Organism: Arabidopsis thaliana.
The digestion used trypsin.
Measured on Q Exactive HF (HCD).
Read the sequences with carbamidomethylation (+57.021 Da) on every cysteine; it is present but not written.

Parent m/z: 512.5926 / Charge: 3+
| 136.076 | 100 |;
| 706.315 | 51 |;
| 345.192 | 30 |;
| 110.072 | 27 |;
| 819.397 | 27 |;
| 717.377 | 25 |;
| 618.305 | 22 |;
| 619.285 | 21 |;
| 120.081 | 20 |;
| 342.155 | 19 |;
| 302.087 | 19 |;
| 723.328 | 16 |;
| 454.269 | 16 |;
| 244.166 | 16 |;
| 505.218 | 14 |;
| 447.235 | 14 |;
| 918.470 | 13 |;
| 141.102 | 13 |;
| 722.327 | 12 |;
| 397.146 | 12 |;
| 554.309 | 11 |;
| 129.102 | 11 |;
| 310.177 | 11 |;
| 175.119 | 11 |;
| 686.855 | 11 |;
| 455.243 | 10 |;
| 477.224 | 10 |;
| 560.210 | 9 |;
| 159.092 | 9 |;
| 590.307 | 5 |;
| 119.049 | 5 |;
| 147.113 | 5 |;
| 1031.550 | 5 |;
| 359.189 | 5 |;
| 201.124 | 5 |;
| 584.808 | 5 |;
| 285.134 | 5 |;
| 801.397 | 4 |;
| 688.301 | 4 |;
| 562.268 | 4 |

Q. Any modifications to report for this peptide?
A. No modification to report.

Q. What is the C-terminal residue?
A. That is lysine (K).

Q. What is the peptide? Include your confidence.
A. YGFHLVLSGDHYK [confident, 99%]

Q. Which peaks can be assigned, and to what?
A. [(136.076, "Y immonium"), (706.315, "y6"), (110.072, "H immonium"), (819.397, "y7"), (717.377, "b6"), (618.305, "b5"), (619.285, "y5"), (120.081, "F immonium"), (342.155, "internal GFH"), (505.218, "b4"), (447.235, "y3"), (918.470, "y8"), (397.146, "internal SGDH"), (129.102, "y1-18"), (310.177, "y2"), (686.855, "y12^2+"), (455.243, "internal GFHL"), (477.224, "a4"), (590.307, "a5"), (147.113, "y1"), (1031.550, "y9"), (359.189, "b6^2+"), (201.124, "internal LS"), (584.808, "y10^2+"), (285.134, "internal FH"), (801.397, "y7-18"), (688.301, "y6-18"), (562.268, "y4")]